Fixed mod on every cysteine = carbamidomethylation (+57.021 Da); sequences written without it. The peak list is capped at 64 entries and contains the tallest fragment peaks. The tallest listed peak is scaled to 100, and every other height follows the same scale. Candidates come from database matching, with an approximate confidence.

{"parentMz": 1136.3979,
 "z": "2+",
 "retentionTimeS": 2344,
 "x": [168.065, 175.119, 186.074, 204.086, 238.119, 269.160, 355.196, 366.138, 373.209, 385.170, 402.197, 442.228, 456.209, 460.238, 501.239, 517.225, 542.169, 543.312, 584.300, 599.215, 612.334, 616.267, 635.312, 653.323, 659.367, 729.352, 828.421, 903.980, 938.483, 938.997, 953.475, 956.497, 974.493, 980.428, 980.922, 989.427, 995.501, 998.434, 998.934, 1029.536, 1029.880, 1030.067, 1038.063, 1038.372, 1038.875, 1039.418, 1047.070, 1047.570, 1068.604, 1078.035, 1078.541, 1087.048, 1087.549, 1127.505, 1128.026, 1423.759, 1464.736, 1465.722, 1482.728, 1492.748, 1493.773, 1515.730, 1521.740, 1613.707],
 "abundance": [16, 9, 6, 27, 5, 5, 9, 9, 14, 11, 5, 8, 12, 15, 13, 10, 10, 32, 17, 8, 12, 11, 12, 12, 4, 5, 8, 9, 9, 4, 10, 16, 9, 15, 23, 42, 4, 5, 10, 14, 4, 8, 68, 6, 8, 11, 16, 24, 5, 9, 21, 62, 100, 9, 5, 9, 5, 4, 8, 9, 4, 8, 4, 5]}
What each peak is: 175.119 = y1; 599.215 = y4; 402.197 = b4; 517.225 = b5; 501.239 = y4-H3PO4; 616.267 = y5-H3PO4; 729.352 = y6-H3PO4; 828.421 = y7-H3PO4; 269.160 = b3-H2O; 385.170 = b4-NH3
Hits:
1) KASDDS[+79.9663]NEHS[+79.9663]DVIDS[+79.9663]QER (30%)

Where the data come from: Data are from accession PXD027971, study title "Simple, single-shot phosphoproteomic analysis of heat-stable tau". The study's record names Macaca mulatta and Rattus norvegicus. Sample conditions: material: dorsolateral prefrontal cortex; time: 28.6 years of age; age group: aged; extract: heat-stable fraction, TiO2 phosphopeptide enrichment. The sample was digested using trypsin. MS used: Q Exactive.